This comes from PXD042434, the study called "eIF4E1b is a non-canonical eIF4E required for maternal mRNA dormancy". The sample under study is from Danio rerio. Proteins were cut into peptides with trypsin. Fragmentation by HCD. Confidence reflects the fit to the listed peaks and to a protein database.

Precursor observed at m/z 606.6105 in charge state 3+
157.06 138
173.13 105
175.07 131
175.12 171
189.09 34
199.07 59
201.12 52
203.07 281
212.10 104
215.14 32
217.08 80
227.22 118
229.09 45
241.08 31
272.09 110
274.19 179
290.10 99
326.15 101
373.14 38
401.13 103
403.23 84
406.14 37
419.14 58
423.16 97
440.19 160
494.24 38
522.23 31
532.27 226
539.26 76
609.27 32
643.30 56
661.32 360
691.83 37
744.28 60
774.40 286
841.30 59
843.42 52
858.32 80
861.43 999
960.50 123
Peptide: SDSEPNNNVSLEEEVR 99%
Modified residues: none
Elemental formula: C72H116N22O33
Theoretical neutral mass: 1816.8075 Da
Mass error: +1.2 ppm
Explained intensity: 88%
Backbone bonds with an ion: 12 of 15
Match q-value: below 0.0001
Protein match: RNA binding protein (rbpms2b, Q7ZUL7)
Taxon: Danio rerio
Ions assigned:
ion	m/z
y7	861.43
y5	661.32
y6	774.40
b2	203.07
y4	532.27
y2	274.19
y1	175.12
internal PNNN	440.19
a2	175.07
y8	960.50
b3-18	272.09
internal SL-28	173.13
internal PN	212.10
b4-18	401.13
internal PNN	326.15
b3	290.10
y3	403.23
internal SE	217.08
b8	858.32
y14^3	539.26
b7	744.28
internal SE-18	199.07
b8-17	841.30
b4	419.14
y5-18	643.30
internal SL	201.12
y7-18	843.42
internal NN	229.09
y12-17^2	691.83
internal SE-28	189.09